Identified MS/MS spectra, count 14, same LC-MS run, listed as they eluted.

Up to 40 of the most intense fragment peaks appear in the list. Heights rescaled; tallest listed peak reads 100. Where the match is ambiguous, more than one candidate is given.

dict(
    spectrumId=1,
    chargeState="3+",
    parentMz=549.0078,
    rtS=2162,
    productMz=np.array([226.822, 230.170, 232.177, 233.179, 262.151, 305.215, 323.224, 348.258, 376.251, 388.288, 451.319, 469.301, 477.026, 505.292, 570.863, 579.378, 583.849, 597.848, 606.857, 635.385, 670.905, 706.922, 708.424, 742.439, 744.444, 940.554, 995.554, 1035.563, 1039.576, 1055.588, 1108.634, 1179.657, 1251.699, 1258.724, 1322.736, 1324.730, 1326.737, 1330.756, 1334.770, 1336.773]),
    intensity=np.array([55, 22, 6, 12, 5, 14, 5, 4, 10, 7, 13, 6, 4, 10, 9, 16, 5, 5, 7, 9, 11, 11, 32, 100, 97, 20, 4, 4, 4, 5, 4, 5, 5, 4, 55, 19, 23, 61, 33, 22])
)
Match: [+304.2071]-AEK[+304.2071]EGAK[+304.2071]
Estimated probability: 99%
Modified residues: a TMTpro tag on the N-terminus, a TMTpro tag on K3 and a TMTpro tag on K7; Share of listed intensity explained: 17%; Bonds covered: 5 of 6; Source protein: Methylmalonate-semialdehyde dehydrogenase (mmsA, Q6MMT9); Position in protein: 338-344; Precursor neutral mass: 1644.002 Da
Marked peaks: 451.32 = y(1); 579.38 = y(3); 708.42 = y(4); 570.86 = y(5)^2; 635.39 = y(6)^2; 376.25 = b(1); 505.29 = b(2); 469.30 = b(3)^2; 597.85 = b(6)^2; 348.26 = a(1); 305.22 = tag ion

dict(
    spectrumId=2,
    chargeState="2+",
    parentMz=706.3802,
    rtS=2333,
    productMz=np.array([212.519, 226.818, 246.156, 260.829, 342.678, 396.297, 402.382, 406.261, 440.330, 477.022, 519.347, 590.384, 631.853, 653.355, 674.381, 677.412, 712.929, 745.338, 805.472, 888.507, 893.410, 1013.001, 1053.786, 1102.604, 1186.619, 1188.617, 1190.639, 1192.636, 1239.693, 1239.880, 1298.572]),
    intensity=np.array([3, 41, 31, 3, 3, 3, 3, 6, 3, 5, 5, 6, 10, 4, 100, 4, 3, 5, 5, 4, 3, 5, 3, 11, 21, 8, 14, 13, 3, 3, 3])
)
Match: [+304.2071]-TIASQM[+15.9949]VDAR
Estimated probability: 99%
Modified residues: a TMTpro tag on the N-terminus and oxidation on M6; Share of listed intensity explained: 53%; Bonds covered: 6 of 9; Source protein: DNA topoisomerase 1 (topA, Q6MP96); Position in protein: 410-419; Precursor neutral mass: 1410.746 Da
Marked peaks: 246.16 = y(2); 893.41 = y(8); 406.26 = b(1); 519.35 = b(2); 590.38 = b(3); 677.41 = b(4); 805.47 = b(5); 888.51 = b(6)-CH4SO; 1102.60 = b(8)-CH4SO; 674.38 = prec-CH4SO^2

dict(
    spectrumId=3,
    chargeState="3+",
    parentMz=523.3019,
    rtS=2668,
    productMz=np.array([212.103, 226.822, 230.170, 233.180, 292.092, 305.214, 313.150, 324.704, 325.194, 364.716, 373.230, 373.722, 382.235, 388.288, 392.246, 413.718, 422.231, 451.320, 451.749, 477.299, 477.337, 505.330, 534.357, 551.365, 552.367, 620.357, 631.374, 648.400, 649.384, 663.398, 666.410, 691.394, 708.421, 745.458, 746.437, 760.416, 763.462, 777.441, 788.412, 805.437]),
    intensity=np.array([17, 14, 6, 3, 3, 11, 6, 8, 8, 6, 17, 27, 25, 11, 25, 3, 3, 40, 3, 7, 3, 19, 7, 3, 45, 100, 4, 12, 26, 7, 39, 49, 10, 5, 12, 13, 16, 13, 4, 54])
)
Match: [+304.2071]-SLDANPNTK[+304.2071]
Estimated probability: 99%
Modified residues: a TMTpro tag on the N-terminus and a TMTpro tag on K9; Share of listed intensity explained: 87%; Bonds covered: 8 of 8; Source protein: Restriction endonuclease type I HsdR N-terminal domain-containing protein (Bd2673, Q6MJU5); Position in protein: 27-35; Precursor neutral mass: 1566.884 Da
Marked peaks: 451.32 = y(1); 552.37 = y(2); 666.41 = y(3); 763.46 = y(4); 382.24 = y(4)^2; 392.25 = b(1); 505.33 = b(2); 620.36 = b(3); 691.39 = b(4); 805.44 = b(5); 534.36 = y(2)-H2O; 648.40 = y(3)-H2O; 649.38 = y(3)-NH3; 324.70 = y(3)-H2O^2; 325.19 = y(3)-NH3^2; 745.46 = y(4)-H2O; 746.44 = y(4)-NH3; 373.23 = y(4)-H2O^2; 373.72 = y(4)-NH3^2; 788.41 = b(5)-NH3; 477.34 = a(2); 663.40 = a(4); 777.44 = a(5); 212.10 = internal NP; 313.15 = internal PNT; 305.21 = tag ion

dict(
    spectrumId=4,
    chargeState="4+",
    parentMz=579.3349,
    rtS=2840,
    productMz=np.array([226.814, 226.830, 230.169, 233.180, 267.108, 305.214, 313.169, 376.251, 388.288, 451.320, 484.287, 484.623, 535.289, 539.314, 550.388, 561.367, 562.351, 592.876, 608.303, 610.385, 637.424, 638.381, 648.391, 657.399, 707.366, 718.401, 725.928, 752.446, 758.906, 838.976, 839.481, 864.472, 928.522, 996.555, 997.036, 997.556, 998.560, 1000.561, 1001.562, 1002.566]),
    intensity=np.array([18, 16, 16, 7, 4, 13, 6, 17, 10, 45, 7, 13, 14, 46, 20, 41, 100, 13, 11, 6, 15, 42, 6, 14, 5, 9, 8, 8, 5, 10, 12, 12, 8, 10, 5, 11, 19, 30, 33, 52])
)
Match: [+304.2071]-AYVPEHEK[+304.2071]DSVK[+304.2071]
Estimated probability: 99%
Modified residues: a TMTpro tag on the N-terminus, a TMTpro tag on K8 and a TMTpro tag on K12; Share of listed intensity explained: 40%; Bonds covered: 10 of 11; Source protein: SHSP domain-containing protein (Bd1268, Q6MNI6); Position in protein: 341-352; Precursor neutral mass: 2313.310 Da
Marked peaks: 451.32 = y(1); 550.39 = y(2); 637.42 = y(3); 752.45 = y(4); 592.88 = y(5)^2; 657.40 = y(6)^2; 725.93 = y(7)^2; 484.29 = y(7)^3; 838.98 = y(9)^2; 376.25 = b(1); 539.31 = b(2); 638.38 = b(3); 864.47 = b(5); 648.39 = y(6)-H2O^2; 610.39 = a(3); 305.21 = tag ion; 839.48 = y(9)^2 iso1

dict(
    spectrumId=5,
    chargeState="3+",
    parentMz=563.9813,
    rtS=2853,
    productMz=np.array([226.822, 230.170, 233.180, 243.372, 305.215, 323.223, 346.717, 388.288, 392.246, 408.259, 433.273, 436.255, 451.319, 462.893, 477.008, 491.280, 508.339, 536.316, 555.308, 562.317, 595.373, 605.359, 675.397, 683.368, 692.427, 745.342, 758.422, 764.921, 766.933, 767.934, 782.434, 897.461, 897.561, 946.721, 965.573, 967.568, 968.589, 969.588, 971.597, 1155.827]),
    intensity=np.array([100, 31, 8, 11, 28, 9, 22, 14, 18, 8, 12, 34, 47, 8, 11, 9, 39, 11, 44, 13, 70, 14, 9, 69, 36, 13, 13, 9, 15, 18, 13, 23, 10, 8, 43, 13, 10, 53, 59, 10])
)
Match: [+304.2071]-SYQVDTPSGK[+304.2071]
Estimated probability: 99%
Modified residues: a TMTpro tag on the N-terminus and a TMTpro tag on K10; Share of listed intensity explained: 42%; Bonds covered: 9 of 9; Source protein: Aminopeptidase (Bd1518, Q6MMV5); Position in protein: 202-211; Precursor neutral mass: 1688.922 Da
Marked peaks: 451.32 = y(1); 508.34 = y(2); 595.37 = y(3); 692.43 = y(4); 346.72 = y(4)^2; 392.25 = b(1); 555.31 = b(2); 683.37 = b(3); 782.43 = b(4); 897.46 = b(5); 675.40 = y(4)-NH3; 305.22 = tag ion

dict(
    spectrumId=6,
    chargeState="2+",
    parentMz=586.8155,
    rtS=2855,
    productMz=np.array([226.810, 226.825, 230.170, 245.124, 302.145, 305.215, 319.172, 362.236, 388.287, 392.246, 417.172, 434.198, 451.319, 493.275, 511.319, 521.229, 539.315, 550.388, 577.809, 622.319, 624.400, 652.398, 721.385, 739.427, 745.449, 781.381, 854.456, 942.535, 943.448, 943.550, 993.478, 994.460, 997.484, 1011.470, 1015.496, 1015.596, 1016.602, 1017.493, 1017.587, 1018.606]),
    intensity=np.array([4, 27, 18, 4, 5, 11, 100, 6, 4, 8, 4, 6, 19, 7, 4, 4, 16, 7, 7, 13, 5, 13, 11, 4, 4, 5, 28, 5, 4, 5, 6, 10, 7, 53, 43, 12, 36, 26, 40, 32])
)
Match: [+304.2071]-SFISDGSR
Estimated probability: 99%
Modified residues: a TMTpro tag on the N-terminus; Share of listed intensity explained: 36%; Bonds covered: 5 of 7; Source protein: Zinc-regulated TonB-dependent outer membrane receptor (Bd3370, Q6MI10); Position in protein: 285-292; Precursor neutral mass: 1171.616 Da
Marked peaks: 319.17 = y(3); 434.20 = y(4); 521.23 = y(5); 781.38 = y(7); 392.25 = b(1); 539.32 = b(2); 652.40 = b(3); 739.43 = b(4); 854.46 = b(5); 245.12 = y(2)-NH3; 302.15 = y(3)-NH3; 417.17 = y(4)-NH3; 511.32 = a(2); 624.40 = a(3); 577.81 = prec-H2O^2; 305.22 = tag ion

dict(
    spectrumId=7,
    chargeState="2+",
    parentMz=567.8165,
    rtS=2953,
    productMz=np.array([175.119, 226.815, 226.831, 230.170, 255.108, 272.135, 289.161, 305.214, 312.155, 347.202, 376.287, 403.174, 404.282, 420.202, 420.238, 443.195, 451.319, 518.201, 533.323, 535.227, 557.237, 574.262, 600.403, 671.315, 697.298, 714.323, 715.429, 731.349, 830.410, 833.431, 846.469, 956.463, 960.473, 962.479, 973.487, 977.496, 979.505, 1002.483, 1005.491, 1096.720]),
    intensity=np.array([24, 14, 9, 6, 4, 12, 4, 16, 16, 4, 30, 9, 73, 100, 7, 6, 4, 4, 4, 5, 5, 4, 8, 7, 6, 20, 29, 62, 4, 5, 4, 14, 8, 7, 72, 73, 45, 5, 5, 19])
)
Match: [+304.2071]-VPVDMNR
Estimated probability: 99%
Modified residues: a TMTpro tag on the N-terminus; Share of listed intensity explained: 57%; Bonds covered: 5 of 6; Source protein: Glucokinase (glk, Q6MNM4); Position in protein: 34-40; Precursor neutral mass: 1133.618 Da
Marked peaks: 175.12 = y(1); 289.16 = y(2); 420.20 = y(3); 535.23 = y(4); 731.35 = y(6); 404.28 = b(1); 600.40 = b(3); 715.43 = b(4); 846.47 = b(5); 272.14 = y(2)-NH3; 403.17 = y(3)-NH3; 518.20 = y(4)-NH3; 714.32 = y(6)-NH3; 376.29 = a(1); 312.16 = internal PVD; 443.20 = internal PVDM; 557.24 = internal PVDMN; 305.21 = tag ion

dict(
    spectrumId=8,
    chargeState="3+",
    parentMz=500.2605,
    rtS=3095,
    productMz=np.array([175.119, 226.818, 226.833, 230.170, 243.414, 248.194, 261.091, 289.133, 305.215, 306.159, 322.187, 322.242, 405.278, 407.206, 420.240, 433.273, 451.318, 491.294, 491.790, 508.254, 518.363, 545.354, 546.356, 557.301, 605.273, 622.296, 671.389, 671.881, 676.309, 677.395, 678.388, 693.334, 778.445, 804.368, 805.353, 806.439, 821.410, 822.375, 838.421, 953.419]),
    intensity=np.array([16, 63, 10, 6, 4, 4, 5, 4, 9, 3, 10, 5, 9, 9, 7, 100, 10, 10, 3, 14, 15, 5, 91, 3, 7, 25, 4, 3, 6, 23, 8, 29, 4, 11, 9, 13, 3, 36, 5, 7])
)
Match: [+304.2071]-QLMEANTTMR
Estimated probability: 99%
Modified residues: a TMTpro tag on the N-terminus; Share of listed intensity explained: 73%; Bonds covered: 9 of 9; Source protein: diguanylate cyclase (Bd1434, Q6MN29); Position in protein: 230-239; Precursor neutral mass: 1497.760 Da
Marked peaks: 175.12 = y(1); 306.16 = y(2); 407.21 = y(3); 508.25 = y(4); 622.30 = y(5); 693.33 = y(6); 822.38 = y(7); 953.42 = y(8); 433.27 = b(1); 546.36 = b(2); 677.40 = b(3); 806.44 = b(4); 289.13 = y(2)-NH3; 605.27 = y(5)-NH3; 676.31 = y(6)-NH3; 804.37 = y(7)-H2O; 805.35 = y(7)-NH3; 405.28 = a(1); 518.36 = a(2); 778.45 = a(4); 261.09 = internal ME; 305.22 = tag ion

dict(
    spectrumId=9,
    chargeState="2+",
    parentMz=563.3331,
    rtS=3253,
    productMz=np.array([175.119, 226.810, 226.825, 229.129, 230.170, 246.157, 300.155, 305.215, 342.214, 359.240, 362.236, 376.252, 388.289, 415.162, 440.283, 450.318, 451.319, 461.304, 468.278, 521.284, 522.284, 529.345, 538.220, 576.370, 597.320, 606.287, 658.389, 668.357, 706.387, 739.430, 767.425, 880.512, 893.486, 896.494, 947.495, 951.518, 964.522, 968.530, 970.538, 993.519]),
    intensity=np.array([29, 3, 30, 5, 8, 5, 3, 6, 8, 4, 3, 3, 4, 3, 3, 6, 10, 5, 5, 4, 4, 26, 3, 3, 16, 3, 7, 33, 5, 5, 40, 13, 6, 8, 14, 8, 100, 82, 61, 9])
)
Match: [+304.2071]-YEAVLAR
Estimated probability: 99%
Modified residues: a TMTpro tag on the N-terminus; Share of listed intensity explained: 35%; Bonds covered: 6 of 6; Source protein: Competence protein ComL (comL, Q6MRG1); Position in protein: 223-229; Precursor neutral mass: 1124.652 Da
Marked peaks: 175.12 = y(1); 246.16 = y(2); 359.24 = y(3); 529.35 = y(5); 658.39 = y(6); 468.28 = b(1); 597.32 = b(2); 668.36 = b(3); 767.43 = b(4); 880.51 = b(5); 229.13 = y(2)-NH3; 342.21 = y(3)-NH3; 440.28 = a(1); 739.43 = a(4); 300.16 = internal EAV; 305.22 = tag ion

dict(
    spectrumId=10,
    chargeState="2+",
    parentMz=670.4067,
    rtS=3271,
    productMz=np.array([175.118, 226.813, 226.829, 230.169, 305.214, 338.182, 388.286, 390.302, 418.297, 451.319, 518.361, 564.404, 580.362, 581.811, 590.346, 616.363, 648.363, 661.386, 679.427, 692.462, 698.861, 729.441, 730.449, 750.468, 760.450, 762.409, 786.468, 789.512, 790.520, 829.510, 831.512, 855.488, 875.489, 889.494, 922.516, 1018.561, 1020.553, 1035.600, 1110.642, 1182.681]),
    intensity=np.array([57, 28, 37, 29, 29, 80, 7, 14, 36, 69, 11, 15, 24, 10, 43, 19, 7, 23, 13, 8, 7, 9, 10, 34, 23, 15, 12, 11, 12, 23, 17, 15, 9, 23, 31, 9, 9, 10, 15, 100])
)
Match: [+304.2071]-LGDAVEK[+304.2071]
Estimated probability: 99%
Modified residues: a TMTpro tag on the N-terminus and a TMTpro tag on K7; Share of listed intensity explained: 38%; Bonds covered: 5 of 6; Source protein: YARHG domain-containing protein (Bd2480, Q6MKC2); Position in protein: 50-56; Precursor neutral mass: 1338.799 Da
Marked peaks: 451.32 = y(1); 580.36 = y(2); 679.43 = y(3); 750.47 = y(4); 922.52 = y(6); 418.30 = b(1); 590.35 = b(3); 661.39 = b(4); 760.45 = b(5); 889.49 = b(6); 390.30 = a(1); 305.21 = tag ion

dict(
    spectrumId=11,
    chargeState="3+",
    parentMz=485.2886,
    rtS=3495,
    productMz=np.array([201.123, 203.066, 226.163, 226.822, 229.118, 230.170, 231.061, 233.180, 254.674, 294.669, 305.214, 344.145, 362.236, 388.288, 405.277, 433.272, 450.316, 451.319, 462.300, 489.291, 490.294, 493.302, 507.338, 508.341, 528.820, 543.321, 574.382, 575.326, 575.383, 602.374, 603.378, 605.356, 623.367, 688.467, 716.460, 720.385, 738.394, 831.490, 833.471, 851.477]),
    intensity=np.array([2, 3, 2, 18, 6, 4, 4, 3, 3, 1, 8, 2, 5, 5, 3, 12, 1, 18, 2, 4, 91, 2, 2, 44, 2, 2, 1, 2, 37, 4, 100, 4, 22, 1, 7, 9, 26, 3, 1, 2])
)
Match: [+304.2071]-GAGLLDDGK[+304.2071]
Estimated probability: 99%
Modified residues: a TMTpro tag on the N-terminus and a TMTpro tag on K9; Share of listed intensity explained: 89%; Bonds covered: 8 of 8; Source protein: Probable transcriptional regulatory protein Bd1964 (Bd1964, P62033); Position in protein: 69-77; Precursor neutral mass: 1452.844 Da
Marked peaks: 451.32 = y(1); 226.16 = y(1)^2; 508.34 = y(2); 254.67 = y(2)^2; 623.37 = y(3); 738.39 = y(4); 851.48 = y(5); 362.24 = b(1); 433.27 = b(2); 490.29 = b(3); 603.38 = b(4); 716.46 = b(5); 831.49 = b(6); 605.36 = y(3)-H2O; 720.39 = y(4)-H2O; 833.47 = y(5)-H2O; 405.28 = a(2); 462.30 = a(3); 575.38 = a(4); 688.47 = a(5); 201.12 = internal LD-CO; 203.07 = internal DD-CO; 229.12 = internal LD; 231.06 = internal DD; 344.15 = internal LDD; 305.21 = tag ion

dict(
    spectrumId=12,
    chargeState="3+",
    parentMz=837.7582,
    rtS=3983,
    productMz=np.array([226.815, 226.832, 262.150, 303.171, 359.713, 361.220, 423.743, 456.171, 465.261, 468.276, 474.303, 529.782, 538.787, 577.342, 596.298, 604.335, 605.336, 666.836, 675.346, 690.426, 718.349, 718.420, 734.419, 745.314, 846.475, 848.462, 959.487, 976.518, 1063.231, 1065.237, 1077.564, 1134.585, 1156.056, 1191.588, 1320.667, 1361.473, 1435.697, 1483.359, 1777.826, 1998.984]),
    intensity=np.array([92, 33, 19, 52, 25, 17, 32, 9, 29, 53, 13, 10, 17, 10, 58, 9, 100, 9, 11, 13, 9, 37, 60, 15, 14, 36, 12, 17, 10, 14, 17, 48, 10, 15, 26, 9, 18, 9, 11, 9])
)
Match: [+304.2071]-YHIQTEDWGTQNPYLVSR
Estimated probability: 99%
Modified residues: a TMTpro tag on the N-terminus; Share of listed intensity explained: 76%; Bonds covered: 14 of 17; Source protein: Uncharacterized protein (Bd0164, Q6MRC4); Position in protein: 18-35; Precursor neutral mass: 2510.253 Da
Marked peaks: 262.15 = y(2); 361.22 = y(3); 474.30 = y(4); 734.42 = y(6); 848.46 = y(7); 976.52 = y(8); 1077.56 = y(9); 1134.59 = y(10); 1320.67 = y(11); 1435.70 = y(12); 718.35 = y(12)^2; 468.28 = b(1); 605.34 = b(2); 303.17 = b(2)^2; 718.42 = b(3); 359.71 = b(3)^2; 846.48 = b(4); 423.74 = b(4)^2; 538.79 = b(6)^2; 1191.59 = b(7); 596.30 = b(7)^2; 1777.83 = b(12); 959.49 = y(8)-NH3; 465.26 = b(5)-H2O^2; 529.78 = b(6)-H2O^2; 577.34 = a(2); 690.43 = a(3)

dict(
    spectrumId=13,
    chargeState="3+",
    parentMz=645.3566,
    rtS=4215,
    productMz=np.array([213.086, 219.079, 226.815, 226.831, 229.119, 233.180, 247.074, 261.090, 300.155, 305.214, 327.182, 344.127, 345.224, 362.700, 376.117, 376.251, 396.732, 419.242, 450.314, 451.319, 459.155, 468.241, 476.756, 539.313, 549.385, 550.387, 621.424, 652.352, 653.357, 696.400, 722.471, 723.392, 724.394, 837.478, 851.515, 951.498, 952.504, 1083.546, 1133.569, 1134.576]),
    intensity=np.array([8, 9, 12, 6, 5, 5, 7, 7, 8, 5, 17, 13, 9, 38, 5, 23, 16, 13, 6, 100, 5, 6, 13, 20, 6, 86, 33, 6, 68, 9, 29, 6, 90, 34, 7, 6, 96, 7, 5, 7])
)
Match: [+304.2071]-AYNALDMETAVK[+304.2071]
Estimated probability: 99%
Modified residues: a TMTpro tag on the N-terminus and a TMTpro tag on K12; Share of listed intensity explained: 76%; Bonds covered: 11 of 11; Source protein: Putative disulphide-isomerase (Bd1341, Q6MNB8); Position in protein: 275-286; Precursor neutral mass: 1933.048 Da
Marked peaks: 451.32 = y(1); 550.39 = y(2); 621.42 = y(3); 722.47 = y(4); 851.52 = y(5); 376.25 = b(1); 539.31 = b(2); 653.36 = b(3); 724.39 = b(4); 837.48 = b(5); 952.50 = b(6); 1083.55 = b(7); 696.40 = a(4); 219.08 = internal DM-CO; 229.12 = internal LD; 247.07 = internal DM; 261.09 = internal ME; 300.16 = internal ALD; 376.12 = internal DME; 305.21 = tag ion

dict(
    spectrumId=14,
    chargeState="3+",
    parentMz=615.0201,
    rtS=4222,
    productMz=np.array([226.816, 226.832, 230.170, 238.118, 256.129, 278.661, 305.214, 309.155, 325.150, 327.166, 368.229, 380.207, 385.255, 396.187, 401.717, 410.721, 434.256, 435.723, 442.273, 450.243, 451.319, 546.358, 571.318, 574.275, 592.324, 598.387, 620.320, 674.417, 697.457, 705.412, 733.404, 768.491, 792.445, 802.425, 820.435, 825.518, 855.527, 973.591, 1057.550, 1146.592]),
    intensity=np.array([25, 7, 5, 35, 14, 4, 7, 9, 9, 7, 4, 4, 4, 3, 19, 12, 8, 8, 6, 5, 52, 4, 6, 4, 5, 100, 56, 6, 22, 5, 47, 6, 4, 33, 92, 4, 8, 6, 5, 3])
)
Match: [+304.2071]-EGEISPASAVFK[+304.2071]
Estimated probability: 99%
Modified residues: a TMTpro tag on the N-terminus and a TMTpro tag on K12; Share of listed intensity explained: 77%; Bonds covered: 9 of 11; Source protein: FecR protein domain-containing protein (Bd3031, Q6MIW4); Position in protein: 792-803; Precursor neutral mass: 1842.038 Da
Marked peaks: 451.32 = y(1); 598.39 = y(2); 697.46 = y(3); 768.49 = y(4); 855.53 = y(5); 434.26 = b(1); 620.32 = b(3); 733.40 = b(4); 820.44 = b(5); 1146.59 = b(9); 802.43 = b(5)-H2O; 1057.55 = b(8)-H2O; 592.32 = a(3); 705.41 = a(4); 792.45 = a(5); 238.12 = internal SPA-H2O; 256.13 = internal SPA; 327.17 = internal PASA; 305.21 = tag ion

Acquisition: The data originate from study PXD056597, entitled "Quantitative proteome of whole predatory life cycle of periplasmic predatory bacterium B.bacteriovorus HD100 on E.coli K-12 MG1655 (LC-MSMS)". Derived from Bdellovibrio bacteriovorus HD100. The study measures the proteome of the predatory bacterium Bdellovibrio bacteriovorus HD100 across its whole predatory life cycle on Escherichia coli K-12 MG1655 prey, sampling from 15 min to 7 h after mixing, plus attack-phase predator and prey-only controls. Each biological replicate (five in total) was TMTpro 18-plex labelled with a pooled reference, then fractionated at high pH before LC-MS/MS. Sample conditions: strain: HD100 and K-12 MG1655; material: cell pellet; genotype: wild type; medium: Ca/HEPES buffer. The enzyme used for digestion was trypsin. The instrument used was Orbitrap Fusion Lumos.